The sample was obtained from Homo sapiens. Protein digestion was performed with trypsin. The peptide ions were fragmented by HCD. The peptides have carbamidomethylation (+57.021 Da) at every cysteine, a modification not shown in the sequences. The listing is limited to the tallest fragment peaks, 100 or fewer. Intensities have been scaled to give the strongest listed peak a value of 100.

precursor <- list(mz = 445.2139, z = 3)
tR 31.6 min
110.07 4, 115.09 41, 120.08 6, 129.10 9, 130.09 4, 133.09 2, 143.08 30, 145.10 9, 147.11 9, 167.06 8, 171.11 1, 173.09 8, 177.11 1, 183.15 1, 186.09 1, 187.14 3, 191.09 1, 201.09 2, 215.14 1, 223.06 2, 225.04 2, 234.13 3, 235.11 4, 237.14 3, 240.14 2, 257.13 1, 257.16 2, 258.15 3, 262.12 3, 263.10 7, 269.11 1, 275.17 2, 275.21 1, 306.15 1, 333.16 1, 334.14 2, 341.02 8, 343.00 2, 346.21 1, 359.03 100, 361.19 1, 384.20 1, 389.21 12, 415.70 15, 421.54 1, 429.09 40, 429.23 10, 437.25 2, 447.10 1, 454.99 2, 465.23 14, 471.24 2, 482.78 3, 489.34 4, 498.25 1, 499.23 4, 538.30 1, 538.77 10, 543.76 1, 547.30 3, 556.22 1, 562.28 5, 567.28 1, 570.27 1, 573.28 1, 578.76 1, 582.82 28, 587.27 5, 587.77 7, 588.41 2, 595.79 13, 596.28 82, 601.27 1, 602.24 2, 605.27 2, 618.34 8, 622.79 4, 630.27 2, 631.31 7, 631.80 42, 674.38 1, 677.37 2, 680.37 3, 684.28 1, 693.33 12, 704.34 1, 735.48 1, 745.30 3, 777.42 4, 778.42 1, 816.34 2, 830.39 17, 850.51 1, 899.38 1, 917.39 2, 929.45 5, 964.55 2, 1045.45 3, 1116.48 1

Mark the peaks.
596.28 -> y10 2+ | 631.80 -> y11 2+ | 115.09 -> a2 | 143.08 -> b2 | 830.39 -> y7 | 415.70 -> y7 2+ | 465.23 -> y8 2+ | 693.33 -> y6 | 538.77 -> y9 2+ | 147.11 -> y1 | 129.10 -> y1-H2O | 145.10 -> internal-TA-CO | 173.09 -> internal-TA | 263.10 -> internal-N(+0.98)F | 587.77 -> y10-NH3 2+ | 120.08 -> immonium F | 562.28 -> y5 | 587.27 -> y10-H2O 2+ | 929.45 -> y8 | 499.23 -> internal-N(+0.98)FVH | 235.11 -> internal-N(+0.98)F-CO | 130.09 -> y1-NH3 | 110.07 -> immonium H | 622.79 -> y11-H2O 2+ | 237.14 -> internal-VH | 258.15 -> y2-NH3 | 334.14 -> internal-AN(+0.98)F | 275.17 -> y2 | 257.16 -> y2-H2O | 346.21 -> y3 | 421.54 -> y11 3+ | 384.20 -> internal-FVH | 269.11 -> internal-HM

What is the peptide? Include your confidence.
#1 AAN(+0.98)FVHMDTAQK - confident